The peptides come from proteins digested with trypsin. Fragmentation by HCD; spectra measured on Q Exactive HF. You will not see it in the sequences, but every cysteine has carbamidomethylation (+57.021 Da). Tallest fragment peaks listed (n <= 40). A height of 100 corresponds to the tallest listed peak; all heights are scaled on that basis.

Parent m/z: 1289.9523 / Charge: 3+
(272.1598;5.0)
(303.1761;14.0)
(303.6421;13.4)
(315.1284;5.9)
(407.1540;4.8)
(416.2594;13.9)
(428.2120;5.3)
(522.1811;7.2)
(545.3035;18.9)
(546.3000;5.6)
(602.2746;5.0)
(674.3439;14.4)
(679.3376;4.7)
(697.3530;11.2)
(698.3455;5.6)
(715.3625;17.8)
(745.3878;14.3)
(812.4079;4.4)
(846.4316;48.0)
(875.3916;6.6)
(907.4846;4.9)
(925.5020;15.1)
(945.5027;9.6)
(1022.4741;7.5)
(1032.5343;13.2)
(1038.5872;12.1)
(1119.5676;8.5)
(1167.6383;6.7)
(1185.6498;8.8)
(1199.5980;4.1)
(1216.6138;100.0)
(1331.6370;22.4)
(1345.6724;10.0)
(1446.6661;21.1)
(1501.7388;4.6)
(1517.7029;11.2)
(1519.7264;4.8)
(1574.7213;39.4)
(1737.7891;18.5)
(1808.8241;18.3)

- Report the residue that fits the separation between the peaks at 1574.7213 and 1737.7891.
  The gap equals 163.0678 and corresponds to tyrosine (Y), which has a residue mass of 163.0633.

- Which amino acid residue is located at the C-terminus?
  R (arginine).

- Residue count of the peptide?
  36 residues.

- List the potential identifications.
  IGTVSQEPILFSCSIAENIAYGADDPSSVTAEEIQR
Match confidence: 99%

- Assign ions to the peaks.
  303.1761 y(2) +QR, 416.2594 y(3) +I, 545.3035 y(4) +E, 674.3439 y(5) +E, 745.3878 y(6) +A, 846.4316 y(7) +T, 945.5027 y(8) +V, 1032.5343 y(9) +S, 1119.5676 y(10) +S, 1216.6138 y(11) +P, 1331.6370 y(12) +D, 1446.6661 y(13) +D, 1517.7029 y(14) +A, 1574.7213 y(15) +G, 1737.7891 y(16) +Y, 1808.8241 y(17) +A, 272.1598 b(3) +IGT, 715.3625 b(7), 812.4079 b(8) +P, 925.5020 b(9) +I, 1038.5872 b(10) +L, 1185.6498 b(11) +F, 1519.7264 b(14) +SCS, 1199.5980 y(11)-NH3, 697.3530 b(7)-H2O, 698.3455 b(7)-NH3, 907.4846 b(9)-H2O, 1167.6383 b(11)-H2O, 1501.7388 b(14)-H2O, 315.1284 internal AEN, 407.1540 internal YGAD, 428.2120 internal IAEN

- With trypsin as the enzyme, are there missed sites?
  No site was missed.

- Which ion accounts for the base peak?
  At m/z 1216.6138: y(11), corresponding to the last 11 residues (PSSVTAEEIQR), charge 1+.

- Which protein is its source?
  ATP-binding cassette sub-family B member 10, mitochondrial (ABCB10, Q9NRK6, Homo sapiens), residues 570 to 605.